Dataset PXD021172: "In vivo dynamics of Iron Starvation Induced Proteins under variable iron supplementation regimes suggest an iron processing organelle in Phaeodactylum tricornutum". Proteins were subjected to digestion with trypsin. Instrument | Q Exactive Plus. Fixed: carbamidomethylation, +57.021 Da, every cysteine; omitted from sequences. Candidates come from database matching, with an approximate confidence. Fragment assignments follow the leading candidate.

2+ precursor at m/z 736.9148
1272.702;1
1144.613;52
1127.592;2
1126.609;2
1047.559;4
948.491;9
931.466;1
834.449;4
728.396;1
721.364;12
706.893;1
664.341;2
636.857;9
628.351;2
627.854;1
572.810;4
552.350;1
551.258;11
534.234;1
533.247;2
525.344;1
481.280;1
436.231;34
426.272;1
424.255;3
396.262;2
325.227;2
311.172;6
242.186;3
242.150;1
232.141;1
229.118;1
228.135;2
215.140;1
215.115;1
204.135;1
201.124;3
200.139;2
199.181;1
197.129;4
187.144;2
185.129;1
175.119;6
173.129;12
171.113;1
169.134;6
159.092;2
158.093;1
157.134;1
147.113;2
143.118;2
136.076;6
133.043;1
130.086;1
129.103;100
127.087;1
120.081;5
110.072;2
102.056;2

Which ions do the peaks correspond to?
y1 +R	175.119
y2 +G	232.141
y4 +GF	436.231
y5 +N[+0.9840]	551.258
y6 +I	664.341
y7 +G	721.364
y8 +I	834.449
y9 +N	948.491
y10 +V	1047.559
y11 +P	1144.613
y11^2	572.810
y12 +K	1272.702
y12^2	636.857
b2 +SL	201.124
b4 +KP	426.272
b5 +V	525.344
y1-17	158.093
y2-17	215.115
y5-17	534.234
y9-17	931.466
y11-17	1127.592
a2	173.129
prec-17^2	728.396
internal IG-28	143.118
internal PV-28	169.134
internal IG	171.113
internal PV	197.129
internal NI-28	200.139
internal NI	228.135
internal IN[+0.9840]	229.118
internal LK	242.186
internal PVN	311.172
internal KPV	325.227
internal PVNI	424.255
internal PVNIG	481.280
imm. F	120.081

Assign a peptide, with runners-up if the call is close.
SLKPVNIGIN[+0.9840]GFGR, probability 99%